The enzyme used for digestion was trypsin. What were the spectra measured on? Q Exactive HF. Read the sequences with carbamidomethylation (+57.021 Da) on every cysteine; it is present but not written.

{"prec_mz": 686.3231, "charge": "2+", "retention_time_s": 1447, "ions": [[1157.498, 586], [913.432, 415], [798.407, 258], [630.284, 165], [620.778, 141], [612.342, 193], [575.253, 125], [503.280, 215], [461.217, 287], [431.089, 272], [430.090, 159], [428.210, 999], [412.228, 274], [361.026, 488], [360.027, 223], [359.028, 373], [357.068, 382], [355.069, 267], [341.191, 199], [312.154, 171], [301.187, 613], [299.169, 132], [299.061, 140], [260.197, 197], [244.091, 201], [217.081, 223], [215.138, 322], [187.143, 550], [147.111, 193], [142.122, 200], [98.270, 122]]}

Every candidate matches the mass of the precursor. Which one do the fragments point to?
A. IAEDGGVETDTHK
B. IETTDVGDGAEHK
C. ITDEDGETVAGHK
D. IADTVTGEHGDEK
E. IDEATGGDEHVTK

Candidate C. Match counts for b and y ions: 1 for A, 1 for B, 8 for C, 1 for D and 1 for E.

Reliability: almost certain, 99%
Labelled peaks: 1157.498 (y11), 187.143 (a2), 913.432 (y9), 215.138 (b2), 412.228 (y4), 798.407 (y8), 341.191 (y3), 612.342 (y6), 147.111 (y1), 312.154 (b3-H2O), 620.778 (y12-H2O++)